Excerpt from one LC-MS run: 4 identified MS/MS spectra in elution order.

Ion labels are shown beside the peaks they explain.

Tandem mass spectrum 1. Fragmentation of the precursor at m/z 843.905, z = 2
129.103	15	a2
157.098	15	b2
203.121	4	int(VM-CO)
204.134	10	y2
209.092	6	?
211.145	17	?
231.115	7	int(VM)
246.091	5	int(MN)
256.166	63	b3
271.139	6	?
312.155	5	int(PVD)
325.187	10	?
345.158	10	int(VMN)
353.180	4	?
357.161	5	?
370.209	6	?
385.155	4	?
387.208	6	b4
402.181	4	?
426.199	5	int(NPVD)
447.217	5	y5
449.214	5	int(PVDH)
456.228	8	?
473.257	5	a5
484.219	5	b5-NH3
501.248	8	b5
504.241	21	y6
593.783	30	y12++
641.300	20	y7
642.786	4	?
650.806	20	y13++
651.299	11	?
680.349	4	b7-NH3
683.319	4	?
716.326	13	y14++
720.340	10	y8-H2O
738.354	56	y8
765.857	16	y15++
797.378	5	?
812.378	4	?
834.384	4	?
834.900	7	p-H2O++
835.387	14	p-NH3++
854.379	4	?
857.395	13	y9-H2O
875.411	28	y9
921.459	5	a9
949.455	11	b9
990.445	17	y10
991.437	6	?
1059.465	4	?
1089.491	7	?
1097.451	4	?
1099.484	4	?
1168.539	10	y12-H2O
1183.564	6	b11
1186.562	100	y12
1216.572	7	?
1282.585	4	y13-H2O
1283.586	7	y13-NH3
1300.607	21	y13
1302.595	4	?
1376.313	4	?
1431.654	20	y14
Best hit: GVVMNPVDHPHGGGEGK (secure, 99%)
Theoretical neutral mass: 1685.7944 Da; Bonds covered: 11 of 16

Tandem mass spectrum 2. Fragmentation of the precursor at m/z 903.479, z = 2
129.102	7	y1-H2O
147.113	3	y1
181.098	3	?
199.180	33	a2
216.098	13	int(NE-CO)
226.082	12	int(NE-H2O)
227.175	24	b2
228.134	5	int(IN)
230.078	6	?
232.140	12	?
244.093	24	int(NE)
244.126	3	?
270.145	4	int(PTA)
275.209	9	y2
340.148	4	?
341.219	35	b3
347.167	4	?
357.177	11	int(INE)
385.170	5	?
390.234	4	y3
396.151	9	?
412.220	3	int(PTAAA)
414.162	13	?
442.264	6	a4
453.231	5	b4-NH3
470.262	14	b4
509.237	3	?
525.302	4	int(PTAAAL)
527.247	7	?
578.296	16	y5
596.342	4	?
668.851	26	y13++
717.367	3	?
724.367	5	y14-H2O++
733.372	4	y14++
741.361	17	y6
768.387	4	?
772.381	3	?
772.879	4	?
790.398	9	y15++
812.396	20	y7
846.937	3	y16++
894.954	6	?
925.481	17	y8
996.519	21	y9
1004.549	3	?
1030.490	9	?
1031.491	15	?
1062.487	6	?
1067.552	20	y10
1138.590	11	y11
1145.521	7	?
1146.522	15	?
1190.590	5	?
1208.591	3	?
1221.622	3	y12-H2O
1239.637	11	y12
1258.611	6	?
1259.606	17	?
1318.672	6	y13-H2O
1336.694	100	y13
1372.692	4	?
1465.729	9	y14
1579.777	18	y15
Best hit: IINEPTAAALAYGMDKK (secure, 99%)
Theoretical neutral mass: 1804.9393 Da; Bonds covered: 15 of 16

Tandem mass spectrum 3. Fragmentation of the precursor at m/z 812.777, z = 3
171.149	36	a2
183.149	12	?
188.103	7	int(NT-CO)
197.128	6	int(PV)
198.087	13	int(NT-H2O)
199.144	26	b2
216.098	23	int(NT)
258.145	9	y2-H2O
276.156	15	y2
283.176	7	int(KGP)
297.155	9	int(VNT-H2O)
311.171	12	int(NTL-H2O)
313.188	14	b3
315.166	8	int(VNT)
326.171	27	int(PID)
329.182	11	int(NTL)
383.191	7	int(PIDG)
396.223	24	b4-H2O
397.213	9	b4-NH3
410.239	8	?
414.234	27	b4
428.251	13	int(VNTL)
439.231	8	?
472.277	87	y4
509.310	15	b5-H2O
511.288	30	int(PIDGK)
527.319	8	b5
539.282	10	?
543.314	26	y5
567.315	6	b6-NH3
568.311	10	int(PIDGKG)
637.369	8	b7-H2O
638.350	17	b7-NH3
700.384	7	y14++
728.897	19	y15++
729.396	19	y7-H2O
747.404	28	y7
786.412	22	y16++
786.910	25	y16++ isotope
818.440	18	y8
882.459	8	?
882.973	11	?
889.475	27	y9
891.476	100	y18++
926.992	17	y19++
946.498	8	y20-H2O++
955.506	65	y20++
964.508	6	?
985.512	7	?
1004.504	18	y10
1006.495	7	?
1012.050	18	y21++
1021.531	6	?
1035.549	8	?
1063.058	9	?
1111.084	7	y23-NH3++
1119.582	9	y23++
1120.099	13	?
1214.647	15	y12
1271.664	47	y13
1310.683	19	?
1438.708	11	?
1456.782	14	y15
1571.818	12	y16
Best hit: VVNTLGAPIDGKGPIDAAGFAPVEK (secure, 99%)
Theoretical neutral mass: 2435.3060 Da; Bonds covered: 18 of 24

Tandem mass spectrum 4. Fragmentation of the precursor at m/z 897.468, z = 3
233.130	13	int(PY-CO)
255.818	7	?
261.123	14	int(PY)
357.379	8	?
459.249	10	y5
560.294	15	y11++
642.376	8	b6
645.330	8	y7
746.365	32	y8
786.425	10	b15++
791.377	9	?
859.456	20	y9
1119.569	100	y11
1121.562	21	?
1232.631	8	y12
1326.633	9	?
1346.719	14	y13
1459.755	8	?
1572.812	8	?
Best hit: AKIELSSASQTEVNLPYITADASGPK (probable, 90%)
Theoretical neutral mass: 2689.3810 Da; Bonds covered: 8 of 25

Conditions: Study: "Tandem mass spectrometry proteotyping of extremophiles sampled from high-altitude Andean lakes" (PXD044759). Environmental isolates cultivated from high-altitude Andean lakes were identified by tandem mass spectrometry proteotyping and compared with 16S rRNA gene sequencing. This dataset holds the shotgun proteome of isolate SS13, a potential new genus related to Chromatiaceae/Alteromonadaceae, searched against a Rheinheimera pan-proteome and its own genome-derived database. Sample conditions: organism: unclassified Chromatiaceae bacterium; strain: isolate SS13; material: cells. Peptides were produced with trypsin as the protease. Note that the instrument was Q Exactive HF.